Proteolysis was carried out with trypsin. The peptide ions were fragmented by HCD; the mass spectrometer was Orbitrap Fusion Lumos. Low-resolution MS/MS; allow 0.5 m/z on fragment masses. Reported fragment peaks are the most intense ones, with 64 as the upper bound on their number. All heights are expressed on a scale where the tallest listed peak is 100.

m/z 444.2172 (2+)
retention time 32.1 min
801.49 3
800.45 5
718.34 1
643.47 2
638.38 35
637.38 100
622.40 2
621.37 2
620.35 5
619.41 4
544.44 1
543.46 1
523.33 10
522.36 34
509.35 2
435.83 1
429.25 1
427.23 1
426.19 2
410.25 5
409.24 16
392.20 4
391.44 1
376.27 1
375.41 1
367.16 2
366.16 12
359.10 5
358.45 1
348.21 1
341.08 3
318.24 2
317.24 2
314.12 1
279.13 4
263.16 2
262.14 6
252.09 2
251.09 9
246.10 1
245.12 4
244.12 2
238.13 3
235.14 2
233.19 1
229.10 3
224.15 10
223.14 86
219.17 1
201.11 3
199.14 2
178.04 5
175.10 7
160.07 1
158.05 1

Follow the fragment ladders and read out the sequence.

The neutral mass calculated from the precursor m/z 444.2172 and charge 2+ is 886.420 Da.

y ladder as read from the C-terminus, with water plus a proton (19.018) as the base:
y1 175.10: +156.08 = R
y2 262.14: +87.04 = S
y3 409.24: +147.10 = F
y4 522.36: +113.12 = L/I
y5 637.38: +115.02 = D
y6 800.45: +163.07 = Y
Remainder from the last y ion to MH+: 86.98 = S

b ions in order from the N-terminus, measured from a proton (1.007):
b2 251.09: +250.08 = a gap that may be C + F, or C + M(+15.99), or H + L/I, or S + Y (this step gives no order)
b3 366.16: +115.07 = D

The peptide in the match is SYDLFSR, at 886.418 Da by calculation. These steps cannot tell L from I.

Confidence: near certain, 99%
Fragment matches: 175.10 [y(1)]; 262.14 [y(2)]; 409.24 [y(3)]; 522.36 [y(4)]; 637.38 [y(5)]; 800.45 [y(6)]; 251.09 [b(2)]; 366.16 [b(3)]; 244.12 [y(2)-H2O]; 245.12 [y(2)-NH3]; 392.20 [y(3)-NH3]; 619.41 [y(5)-H2O]; 620.35 [y(5)-NH3]; 223.14 [a(2)]; 367.16 [b(3) isotope]; 410.25 [y(3) isotope]; 523.33 [y(4) isotope]; 621.37 [y(5)-NH3 isotope]; 638.38 [y(5) isotope]; 801.49 [y(6) isotope]